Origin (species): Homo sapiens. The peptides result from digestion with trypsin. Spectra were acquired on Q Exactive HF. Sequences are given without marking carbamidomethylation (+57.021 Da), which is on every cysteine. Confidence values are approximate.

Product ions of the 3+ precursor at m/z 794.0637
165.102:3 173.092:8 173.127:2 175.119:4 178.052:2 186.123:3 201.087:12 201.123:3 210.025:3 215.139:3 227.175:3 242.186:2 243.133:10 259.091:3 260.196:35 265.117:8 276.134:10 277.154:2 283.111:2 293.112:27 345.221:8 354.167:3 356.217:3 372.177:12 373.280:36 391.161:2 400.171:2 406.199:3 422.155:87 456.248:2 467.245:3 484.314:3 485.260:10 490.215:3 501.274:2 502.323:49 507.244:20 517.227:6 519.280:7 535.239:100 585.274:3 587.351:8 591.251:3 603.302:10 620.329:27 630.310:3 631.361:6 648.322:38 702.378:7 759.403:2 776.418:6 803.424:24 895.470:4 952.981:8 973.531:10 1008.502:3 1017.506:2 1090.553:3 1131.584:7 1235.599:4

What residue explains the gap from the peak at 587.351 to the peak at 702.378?
The residue mass of aspartate (D) is 115.027, which matches the gap of 115.027.

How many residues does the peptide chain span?
It contains 21 residues.

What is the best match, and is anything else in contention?
AEFQDALEKLN[Deamidated]M[Oxidation]GITDLQ[Deamidated]GLR
Match confidence: 98%

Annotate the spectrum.
173.092: a2 | 175.119: y1 | 201.087: b2 | 345.221: y3 | 587.351: y5 | 702.378: y6 | 803.424: y7 | 895.470: y16++ | 952.981: y17++ | 973.531: y9 | 1008.502: y18-NH3++ | 1090.553: y19++ | 1235.599: y11